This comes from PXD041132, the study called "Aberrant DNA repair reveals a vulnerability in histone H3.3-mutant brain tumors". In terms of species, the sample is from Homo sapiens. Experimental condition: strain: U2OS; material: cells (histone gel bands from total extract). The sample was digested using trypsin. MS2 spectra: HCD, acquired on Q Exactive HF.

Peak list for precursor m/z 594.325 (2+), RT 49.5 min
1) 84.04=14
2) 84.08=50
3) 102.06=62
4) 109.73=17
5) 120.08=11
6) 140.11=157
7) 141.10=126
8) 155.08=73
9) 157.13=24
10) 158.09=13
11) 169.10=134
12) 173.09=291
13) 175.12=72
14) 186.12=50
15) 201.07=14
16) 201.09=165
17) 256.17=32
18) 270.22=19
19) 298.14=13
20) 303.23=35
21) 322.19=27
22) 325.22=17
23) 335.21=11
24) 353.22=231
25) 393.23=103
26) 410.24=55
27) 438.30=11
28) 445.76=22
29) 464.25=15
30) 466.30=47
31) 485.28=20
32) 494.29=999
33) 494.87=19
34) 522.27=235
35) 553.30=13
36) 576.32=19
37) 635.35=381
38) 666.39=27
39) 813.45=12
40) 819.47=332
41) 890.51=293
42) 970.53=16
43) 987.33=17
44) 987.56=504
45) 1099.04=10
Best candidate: AEPAK[Propionyl]IEAFR, 0.90
Share of listed intensity explained: 88%
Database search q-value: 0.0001
Protein's organism: Homo sapiens
Order not fixed by the main ion series: A1-E2
Interpreted peaks: 175.12: y1; 322.19: y2; 393.23: y3; 522.27: y4; 635.35: y5; 819.47: y6; 410.24: y6++; 890.51: y7; 445.76: y7++; 987.56: y8; 494.29: y8++; 201.09: b2; 298.14: b3; 553.30: b5; 666.39: b6; 158.09: y1-NH3; 970.53: y8-NH3; 485.28: y8-H2O++; 173.09: a2; 141.10: PA-CO internal; 169.10: PA internal; 256.17: AK[Propionyl] internal; 353.22: PAK[Propionyl] internal; 466.30: PAK[Propionyl]I internal; 84.04: imm(E-H2O); 102.06: imm(E); 120.08: imm(F)